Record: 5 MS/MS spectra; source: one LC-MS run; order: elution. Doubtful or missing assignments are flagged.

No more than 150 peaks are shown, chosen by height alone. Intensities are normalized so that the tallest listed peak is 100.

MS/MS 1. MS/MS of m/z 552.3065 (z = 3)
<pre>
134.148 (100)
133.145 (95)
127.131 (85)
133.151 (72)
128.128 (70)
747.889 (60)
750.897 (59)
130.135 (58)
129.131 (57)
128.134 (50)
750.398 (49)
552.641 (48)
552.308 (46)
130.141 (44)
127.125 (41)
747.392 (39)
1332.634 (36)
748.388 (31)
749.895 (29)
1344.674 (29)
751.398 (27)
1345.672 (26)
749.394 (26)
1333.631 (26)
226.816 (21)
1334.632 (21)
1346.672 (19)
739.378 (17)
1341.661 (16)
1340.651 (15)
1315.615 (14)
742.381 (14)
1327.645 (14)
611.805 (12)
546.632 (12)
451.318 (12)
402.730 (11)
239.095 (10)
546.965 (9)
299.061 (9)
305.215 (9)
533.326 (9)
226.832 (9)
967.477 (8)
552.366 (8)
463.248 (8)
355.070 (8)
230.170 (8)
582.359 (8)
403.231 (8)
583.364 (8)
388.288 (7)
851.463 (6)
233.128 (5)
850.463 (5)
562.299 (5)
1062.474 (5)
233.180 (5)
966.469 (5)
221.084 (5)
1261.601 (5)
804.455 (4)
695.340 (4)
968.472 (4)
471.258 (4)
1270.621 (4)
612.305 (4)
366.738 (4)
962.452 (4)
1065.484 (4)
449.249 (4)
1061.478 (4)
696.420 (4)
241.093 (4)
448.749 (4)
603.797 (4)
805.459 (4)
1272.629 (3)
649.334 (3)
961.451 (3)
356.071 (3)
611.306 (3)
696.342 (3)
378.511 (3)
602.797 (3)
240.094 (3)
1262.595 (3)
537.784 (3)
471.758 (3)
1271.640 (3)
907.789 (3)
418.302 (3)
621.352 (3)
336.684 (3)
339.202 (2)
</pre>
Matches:
1. [TMTpro]-IDRDHMMK[TMTpro] selected as M+1	fairly confident, 85%
2. anything else	doubtful, 15%
Formula: C58[13C]14H122N16[15N]4O19S2
Theoretical neutral mass: 1652.8988 Da
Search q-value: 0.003
Ions assigned: 127.125 reporter ion, 127.131 reporter ion, 128.128 reporter ion, 128.134 reporter ion, 129.131 reporter ion, 130.135 reporter ion, 130.141 reporter ion, 133.145 reporter ion, 133.151 reporter ion, 134.148 reporter ion, 305.215 tag ion, 402.730 b4²⁺, 403.231 b4²⁺ M+1, 418.302 b1, 451.318 y1, 471.258 b5²⁺, 471.758 b5²⁺ M+1, 533.326 b2, 582.359 y2, 583.364 y2 M+1, 804.455 b4, 805.459 b4 M+1, 850.463 y4, 851.463 y4 M+1

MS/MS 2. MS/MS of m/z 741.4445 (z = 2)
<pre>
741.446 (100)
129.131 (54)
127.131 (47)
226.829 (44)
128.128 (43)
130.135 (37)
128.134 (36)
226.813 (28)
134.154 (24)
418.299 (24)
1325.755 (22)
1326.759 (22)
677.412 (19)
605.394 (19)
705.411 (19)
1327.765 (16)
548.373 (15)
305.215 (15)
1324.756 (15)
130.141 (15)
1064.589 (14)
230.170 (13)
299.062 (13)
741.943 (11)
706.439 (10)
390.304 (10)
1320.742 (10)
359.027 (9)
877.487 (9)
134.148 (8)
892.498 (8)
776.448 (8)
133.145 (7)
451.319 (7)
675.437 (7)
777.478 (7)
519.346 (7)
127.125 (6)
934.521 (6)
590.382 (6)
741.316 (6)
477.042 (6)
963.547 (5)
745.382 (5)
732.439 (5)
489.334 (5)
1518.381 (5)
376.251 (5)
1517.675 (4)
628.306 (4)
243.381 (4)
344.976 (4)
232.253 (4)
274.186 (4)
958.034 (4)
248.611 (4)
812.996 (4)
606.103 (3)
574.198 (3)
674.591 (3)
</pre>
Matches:
1. [TMTpro]-ITADATGPK[TMTpro]	confident, 99%
Formula: C53[13C]14H114N12[15N]4O20
Theoretical neutral mass: 1480.8746 Da
Error: -0.1 ppm
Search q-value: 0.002
Ions assigned: 127.125 reporter ion, 127.131 reporter ion, 128.128 reporter ion, 128.134 reporter ion, 129.131 reporter ion, 130.135 reporter ion, 130.141 reporter ion, 133.145 reporter ion, 134.148 reporter ion, 134.154 reporter ion, 305.215 tag ion, 390.304 a1, 418.299 b1, 451.319 y1, 519.346 b2, 548.373 y2, 590.382 b3, 605.394 y3, 677.412 a4, 705.411 b4, 706.439 y4, 732.439 prec-H2O²⁺, 741.446 prec²⁺, 741.943 prec²⁺ M+1, 776.448 b5, 777.478 y5, 877.487 b6, 892.498 y6, 934.521 b7, 963.547 y7, 1064.589 y8

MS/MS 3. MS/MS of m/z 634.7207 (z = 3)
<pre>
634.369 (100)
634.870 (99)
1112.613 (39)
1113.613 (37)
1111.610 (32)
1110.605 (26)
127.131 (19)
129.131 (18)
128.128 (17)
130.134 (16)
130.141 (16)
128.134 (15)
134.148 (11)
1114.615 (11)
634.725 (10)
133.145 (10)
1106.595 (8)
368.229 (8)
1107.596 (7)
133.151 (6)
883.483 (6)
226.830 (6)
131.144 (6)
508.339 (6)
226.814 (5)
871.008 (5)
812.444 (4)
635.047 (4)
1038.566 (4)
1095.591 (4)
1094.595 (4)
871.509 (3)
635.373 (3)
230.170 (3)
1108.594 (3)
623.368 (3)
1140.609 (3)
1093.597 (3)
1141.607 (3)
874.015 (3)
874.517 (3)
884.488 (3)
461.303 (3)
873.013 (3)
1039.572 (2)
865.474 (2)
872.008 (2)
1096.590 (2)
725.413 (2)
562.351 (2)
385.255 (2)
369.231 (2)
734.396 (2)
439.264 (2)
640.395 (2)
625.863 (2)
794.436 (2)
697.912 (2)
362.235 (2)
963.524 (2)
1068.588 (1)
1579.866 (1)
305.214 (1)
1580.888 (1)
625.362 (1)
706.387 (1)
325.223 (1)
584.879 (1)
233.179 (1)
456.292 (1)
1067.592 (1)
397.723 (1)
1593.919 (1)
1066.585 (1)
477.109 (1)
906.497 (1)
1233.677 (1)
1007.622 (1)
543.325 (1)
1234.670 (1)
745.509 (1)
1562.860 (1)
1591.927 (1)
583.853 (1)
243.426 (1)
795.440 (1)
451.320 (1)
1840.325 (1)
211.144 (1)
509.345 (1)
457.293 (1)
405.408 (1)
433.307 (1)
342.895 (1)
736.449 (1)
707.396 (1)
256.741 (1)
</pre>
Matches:
1. [TMTpro]-SNLDK[TMTpro]IN[Deamidated]GK[TMTpro]	leaning, 75%
2. anything else	doubtful, 25%
Ions assigned: 127.131 reporter ion, 128.128 reporter ion, 128.134 reporter ion, 129.131 reporter ion, 130.134 reporter ion, 130.141 reporter ion, 131.144 reporter ion, 133.145 reporter ion, 133.151 reporter ion, 134.148 reporter ion, 305.214 tag ion, 433.307 y1-H2O, 451.320 y1, 508.339 y2, 509.345 y2 M+1, 583.853 b5²⁺, 584.879 y5²⁺, 623.368 y3, 640.395 b6²⁺, 697.912 b7²⁺, 734.396 b4, 736.449 y4

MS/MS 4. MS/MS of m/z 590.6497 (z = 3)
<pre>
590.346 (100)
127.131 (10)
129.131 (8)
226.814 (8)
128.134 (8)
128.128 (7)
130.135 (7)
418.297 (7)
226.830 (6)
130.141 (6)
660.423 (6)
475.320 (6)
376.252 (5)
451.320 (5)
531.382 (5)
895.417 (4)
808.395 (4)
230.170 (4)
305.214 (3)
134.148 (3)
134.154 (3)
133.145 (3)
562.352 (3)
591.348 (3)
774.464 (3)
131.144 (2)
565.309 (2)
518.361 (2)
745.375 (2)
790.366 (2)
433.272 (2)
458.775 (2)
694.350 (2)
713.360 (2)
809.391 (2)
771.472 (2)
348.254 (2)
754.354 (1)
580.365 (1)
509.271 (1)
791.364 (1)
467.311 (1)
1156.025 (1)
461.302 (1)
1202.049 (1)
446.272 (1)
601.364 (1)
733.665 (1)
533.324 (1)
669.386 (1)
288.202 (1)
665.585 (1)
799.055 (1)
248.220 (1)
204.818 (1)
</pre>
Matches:
1. [TMTpro]-LLENTSNESW[Trp->Kynurenin]LR	fairly confident, 85%
2. anything else	doubtful, 15%
Formula: C70[13C]7H125N19[15N]2O26
Theoretical neutral mass: 1768.9280 Da
Error: -0.4 ppm
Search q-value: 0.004
Ions assigned: 127.131 reporter ion, 128.128 reporter ion, 128.134 reporter ion, 129.131 reporter ion, 130.135 reporter ion, 130.141 reporter ion, 131.144 reporter ion, 133.145 reporter ion, 134.148 reporter ion, 134.154 reporter ion, 288.202 y2, 305.214 tag ion, 418.297 b1, 531.382 b2, 565.309 y4, 660.423 b3, 694.350 y5, 774.464 b4, 808.395 y6, 809.391 y6 M+1, 895.417 y7

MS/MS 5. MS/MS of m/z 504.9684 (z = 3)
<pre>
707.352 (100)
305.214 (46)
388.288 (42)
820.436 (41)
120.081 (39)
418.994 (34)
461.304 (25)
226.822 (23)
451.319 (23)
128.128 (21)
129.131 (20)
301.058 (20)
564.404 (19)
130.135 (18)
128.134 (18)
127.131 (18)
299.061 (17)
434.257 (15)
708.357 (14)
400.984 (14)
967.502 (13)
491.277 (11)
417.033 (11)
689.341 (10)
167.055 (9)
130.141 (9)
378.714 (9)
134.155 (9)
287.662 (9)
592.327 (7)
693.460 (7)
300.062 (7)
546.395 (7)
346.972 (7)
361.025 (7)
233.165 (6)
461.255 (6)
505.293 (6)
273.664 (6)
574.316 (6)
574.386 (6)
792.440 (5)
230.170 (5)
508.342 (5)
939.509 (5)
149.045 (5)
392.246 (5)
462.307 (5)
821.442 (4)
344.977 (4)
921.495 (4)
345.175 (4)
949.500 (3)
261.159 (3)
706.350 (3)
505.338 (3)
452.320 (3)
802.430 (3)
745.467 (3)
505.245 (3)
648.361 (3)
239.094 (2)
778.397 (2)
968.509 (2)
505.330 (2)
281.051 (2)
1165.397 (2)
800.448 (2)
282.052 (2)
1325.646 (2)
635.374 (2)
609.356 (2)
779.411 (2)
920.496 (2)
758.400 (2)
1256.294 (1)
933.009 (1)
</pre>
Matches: unknown

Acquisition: The digestion used trypsin. Run on Orbitrap Fusion Lumos.